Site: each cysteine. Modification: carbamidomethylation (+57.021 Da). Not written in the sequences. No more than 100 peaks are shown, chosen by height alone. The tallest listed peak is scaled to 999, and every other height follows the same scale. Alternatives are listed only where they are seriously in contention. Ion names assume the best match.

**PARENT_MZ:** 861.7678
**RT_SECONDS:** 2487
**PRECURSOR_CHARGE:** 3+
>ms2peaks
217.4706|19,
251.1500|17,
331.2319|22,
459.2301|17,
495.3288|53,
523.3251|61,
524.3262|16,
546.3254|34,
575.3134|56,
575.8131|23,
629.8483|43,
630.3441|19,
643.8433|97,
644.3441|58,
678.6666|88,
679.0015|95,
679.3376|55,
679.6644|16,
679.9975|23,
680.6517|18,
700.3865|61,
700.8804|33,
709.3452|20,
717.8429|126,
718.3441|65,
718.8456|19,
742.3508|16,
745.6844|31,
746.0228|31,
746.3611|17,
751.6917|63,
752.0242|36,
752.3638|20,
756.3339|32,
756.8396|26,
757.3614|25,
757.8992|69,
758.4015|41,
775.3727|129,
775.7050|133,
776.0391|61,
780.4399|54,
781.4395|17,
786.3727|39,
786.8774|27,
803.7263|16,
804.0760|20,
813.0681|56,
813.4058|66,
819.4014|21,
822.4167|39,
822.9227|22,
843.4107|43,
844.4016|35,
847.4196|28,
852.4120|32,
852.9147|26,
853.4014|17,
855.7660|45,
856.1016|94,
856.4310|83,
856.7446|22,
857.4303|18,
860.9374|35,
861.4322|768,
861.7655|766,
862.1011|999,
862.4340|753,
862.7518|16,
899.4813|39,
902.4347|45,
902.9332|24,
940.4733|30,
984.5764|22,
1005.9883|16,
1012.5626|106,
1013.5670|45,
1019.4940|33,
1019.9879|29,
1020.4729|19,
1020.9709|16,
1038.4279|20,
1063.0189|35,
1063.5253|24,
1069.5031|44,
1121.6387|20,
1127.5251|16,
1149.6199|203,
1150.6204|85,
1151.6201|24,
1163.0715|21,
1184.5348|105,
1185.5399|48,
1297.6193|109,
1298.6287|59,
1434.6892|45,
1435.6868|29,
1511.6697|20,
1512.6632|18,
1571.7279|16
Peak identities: 331.2319 y3, 546.3254 y5, 780.4399 y7, 940.4733 y8, 1069.5031 y9, 1184.5348 y10, 1297.6193 y11, 1434.6892 y12, 717.8429 y12++, 1571.7279 y13, 786.3727 y13++, 459.2301 b4, 899.4813 b8, 1012.5626 b9, 1149.6199 b10, 575.3134 b10++, 643.8433 b11++, 700.3865 b12++, 757.8992 b13++, 822.4167 b14++, 902.4347 b15++, 1019.4940 b17++, 1063.0189 b18++, 1005.9883 y17-NH3++, 855.7660 p-H2O+++, 856.1016 p-NH3+++, 861.7655 p+++, 251.1500 internal-IH, 575.8131 b10++ isotope, 644.3441 b11++ isotope, 718.3441 y12++ isotope, 718.8456 y12++ 2nd isotope, 758.4015 b13++ isotope, 781.4395 y7 isotope, 786.8774 y13++ isotope, 822.9227 b14++ isotope, 856.4310 p-NH3+++ isotope, 862.1011 p+++ isotope, 862.4340 p+++ 2nd isotope, 902.9332 b15++ isotope, 1013.5670 b9 isotope, 1019.9879 b17++ isotope, 1063.5253 b18++ isotope, 1150.6204 b10 isotope, 1151.6201 b10 2nd isotope, 1185.5399 y10 isotope, 1298.6287 y11 isotope, 1435.6868 y12 isotope
Candidate: TSNRPLMVIHHLDECPHSQALK [very strong]
Modified residues: only the fixed ones
Chemical formula: C110H179N35O33S2
Precursor mass error: -1.2 ppm
Intensity explained: 65%
Bonds covered: 12 of 21
Organism: Mus musculus

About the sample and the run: Sample origin: Mus musculus. Peptides were produced with trypsin as the protease. Peptides were fragmented with HCD.